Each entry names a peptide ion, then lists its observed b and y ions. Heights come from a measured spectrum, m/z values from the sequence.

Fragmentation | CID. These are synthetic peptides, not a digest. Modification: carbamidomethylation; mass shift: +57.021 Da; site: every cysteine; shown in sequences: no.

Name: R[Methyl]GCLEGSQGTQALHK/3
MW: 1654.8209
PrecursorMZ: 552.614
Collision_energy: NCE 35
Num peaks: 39
199.1315 3 y(3)^2
228.1455 4 b(2)
251.1337 12 b(4)^2
284.1717 14 y(2)
298.6794 5 y(5)^2
315.6550 11 b(5)^2
344.1658 12 b(6)^2
349.2032 7 y(6)^2
377.7140 27 y(7)^2
387.6818 20 b(7)^2
388.1761 18 b(3)
397.2558 13 y(3)
441.7432 16 y(8)^2
451.7111 14 b(8)^2
468.2929 31 y(4)
480.2218 24 b(9)^2
485.2592 18 y(9)^2
501.2602 40 b(4)
513.7700 77 y(10)^2
530.7457 68 b(10)^2
578.2913 9 y(11)^2
594.7750 7 b(11)^2
596.3515 17 y(5)
630.3028 100 b(5)
686.8355 9 b(13)^2
687.3243 42 b(6)
697.3992 23 y(6)
714.8486 8 y(13)^2
743.3594 8 y(14)^2
754.4206 70 y(7)
755.3650 68 b(14)^2
774.3563 34 b(7)
882.4792 8 y(8)
902.4149 19 b(8)
959.4363 6 b(9)
969.5112 1 y(9)
1026.5327 7 y(10)
1060.4840 2 b(10)
1372.6638 3 b(13)

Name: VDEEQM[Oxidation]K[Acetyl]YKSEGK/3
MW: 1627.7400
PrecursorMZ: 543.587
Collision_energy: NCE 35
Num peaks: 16
204.1343 3 y(2)
215.1026 10 b(2)
344.1452 2 b(3)
356.1872 1 y(6)^2
420.2089 2 y(4)
441.2400 4 y(7)^2
473.1878 4 b(4)
514.7577 14 y(8)^2
578.7870 18 y(9)^2
601.2464 1 b(5)
643.3083 24 y(10)^2
707.8296 100 y(11)^2
713.3138 4 b(11)^2
741.8245 1 b(12)^2
748.2818 2 b(6)
765.3430 67 y(12)^2

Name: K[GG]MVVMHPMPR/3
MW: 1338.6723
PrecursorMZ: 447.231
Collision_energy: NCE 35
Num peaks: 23
175.1190 4 y(1)
250.6361 31 y(4)^2
272.1717 11 y(2)
319.1656 10 y(5)^2
352.1851 2 b(5)^2
374.1856 10 b(2)
384.6858 10 y(6)^2
403.2122 29 y(3)
420.7146 44 b(6)^2
434.2200 19 y(7)^2
469.2410 1 b(7)^2
473.2541 7 b(3)
483.7542 69 y(8)^2
500.2650 100 y(4)
534.7612 2 b(8)^2
549.2745 29 y(9)^2
572.3224 7 b(4)
583.2876 1 b(9)^2
637.3239 4 y(5)
703.3630 24 b(5)
768.3644 3 y(6)
840.4219 8 b(6)
867.4328 1 y(7)

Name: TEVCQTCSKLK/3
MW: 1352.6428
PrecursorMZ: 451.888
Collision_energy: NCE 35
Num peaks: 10
231.0975 23 b(2)
330.1660 2 b(3)
368.7047 1 y(6)^2
432.7340 2 y(7)^2
475.3239 1 y(4)
512.7493 22 y(8)^2
562.2836 100 y(9)^2
618.2552 3 b(5)
626.8049 15 y(10)^2
635.3545 2 y(5)

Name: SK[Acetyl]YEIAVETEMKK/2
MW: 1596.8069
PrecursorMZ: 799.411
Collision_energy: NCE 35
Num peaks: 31
258.1448 14 b(2)
275.2078 2 y(2)
406.2483 9 y(3)
417.2238 2 b(7)^2
421.2082 19 b(3)
468.2469 2 y(8)^2
524.7890 3 y(9)^2
532.2689 13 b(9)^2
535.2908 9 y(4)
550.2507 22 b(4)
589.3103 2 y(10)^2
596.7902 2 b(10)^2
636.3385 24 y(5)
662.3105 2 b(11)^2
663.3348 9 b(5)
670.8420 25 y(11)^2
726.3580 3 b(12)^2
734.3719 14 b(6)
755.8947 10 y(12)^2
765.3811 43 y(6)
833.4404 12 b(7)
864.4495 42 y(7)
935.4866 100 y(8)
962.4829 8 b(8)
1048.5707 43 y(9)
1063.5306 1 b(9)
1177.6133 47 y(10)
1192.5732 2 b(10)
1323.6136 5 b(11)
1340.6766 74 y(11)
1451.7086 4 b(12)